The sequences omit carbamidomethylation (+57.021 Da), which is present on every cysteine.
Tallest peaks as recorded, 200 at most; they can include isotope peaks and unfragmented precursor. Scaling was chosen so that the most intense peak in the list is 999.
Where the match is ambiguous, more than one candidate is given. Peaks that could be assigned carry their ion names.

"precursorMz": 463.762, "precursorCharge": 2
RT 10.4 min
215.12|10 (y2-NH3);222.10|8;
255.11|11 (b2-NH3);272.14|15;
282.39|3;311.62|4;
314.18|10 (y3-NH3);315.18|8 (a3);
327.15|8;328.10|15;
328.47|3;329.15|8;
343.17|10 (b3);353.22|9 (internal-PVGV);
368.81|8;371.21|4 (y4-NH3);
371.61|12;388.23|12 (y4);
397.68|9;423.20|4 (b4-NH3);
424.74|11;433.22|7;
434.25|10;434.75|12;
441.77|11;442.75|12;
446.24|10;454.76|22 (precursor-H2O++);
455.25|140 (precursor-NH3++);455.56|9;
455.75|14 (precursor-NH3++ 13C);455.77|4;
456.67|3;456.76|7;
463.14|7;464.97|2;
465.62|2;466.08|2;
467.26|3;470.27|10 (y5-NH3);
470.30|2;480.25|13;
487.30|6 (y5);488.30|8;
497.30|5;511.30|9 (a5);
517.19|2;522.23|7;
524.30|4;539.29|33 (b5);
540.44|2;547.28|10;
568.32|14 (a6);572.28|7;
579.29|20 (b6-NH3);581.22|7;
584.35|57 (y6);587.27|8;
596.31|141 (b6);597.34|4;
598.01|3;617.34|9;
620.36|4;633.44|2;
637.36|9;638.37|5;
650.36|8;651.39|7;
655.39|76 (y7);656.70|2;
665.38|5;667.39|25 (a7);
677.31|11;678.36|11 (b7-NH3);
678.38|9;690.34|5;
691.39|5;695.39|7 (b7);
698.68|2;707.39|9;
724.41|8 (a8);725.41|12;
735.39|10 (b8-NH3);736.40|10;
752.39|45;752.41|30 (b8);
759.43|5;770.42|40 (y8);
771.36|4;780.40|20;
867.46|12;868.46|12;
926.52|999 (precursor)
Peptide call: RDAPVGVGR
Estimated probability: 99%
Mods: none
Molecular formula: C38H67N15O12
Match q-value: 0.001
Order not shown by the fragments: none

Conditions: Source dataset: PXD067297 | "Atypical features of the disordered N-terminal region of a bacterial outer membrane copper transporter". In terms of species, the sample is from Caulobacter vibrioides NA1000. Experimental condition: strain: NA1000; medium: PYE. Digestion enzyme: trypsin. The peptides were measured on timsTOF Pro.